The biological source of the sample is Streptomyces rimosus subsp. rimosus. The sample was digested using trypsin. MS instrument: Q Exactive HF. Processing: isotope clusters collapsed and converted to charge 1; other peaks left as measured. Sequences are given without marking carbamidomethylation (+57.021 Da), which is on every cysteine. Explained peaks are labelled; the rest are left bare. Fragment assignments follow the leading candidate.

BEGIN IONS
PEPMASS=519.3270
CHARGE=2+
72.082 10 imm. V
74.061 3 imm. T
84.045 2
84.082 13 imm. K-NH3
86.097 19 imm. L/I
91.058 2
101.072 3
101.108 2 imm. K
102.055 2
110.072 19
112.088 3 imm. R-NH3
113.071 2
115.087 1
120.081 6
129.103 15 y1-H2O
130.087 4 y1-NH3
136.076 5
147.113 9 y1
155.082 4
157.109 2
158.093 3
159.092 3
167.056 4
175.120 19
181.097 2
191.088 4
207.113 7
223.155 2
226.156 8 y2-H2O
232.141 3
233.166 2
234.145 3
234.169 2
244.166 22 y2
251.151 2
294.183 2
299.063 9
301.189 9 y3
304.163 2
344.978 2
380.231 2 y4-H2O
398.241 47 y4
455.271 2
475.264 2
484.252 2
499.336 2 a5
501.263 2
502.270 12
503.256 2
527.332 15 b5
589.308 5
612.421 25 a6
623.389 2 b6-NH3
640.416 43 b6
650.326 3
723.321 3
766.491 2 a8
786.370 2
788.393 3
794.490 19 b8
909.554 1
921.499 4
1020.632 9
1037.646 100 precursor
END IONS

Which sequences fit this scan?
{"RVVTAIPGPK": "almost certain, 99%"}

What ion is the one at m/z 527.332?
The signal at m/z 527.332 corresponds to b5, namely the first 5 residues (RVVTA), charge 1+.

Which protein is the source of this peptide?
(S)-3-amino-2-methylpropionate transaminase (gabT, A0ABY3YZA6), residues 15 to 24.

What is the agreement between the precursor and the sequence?
Error in ppm: +0.1 (calculated m/z 519.3269).

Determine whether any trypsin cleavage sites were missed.
The chain stayed uncut after R1, which makes 1.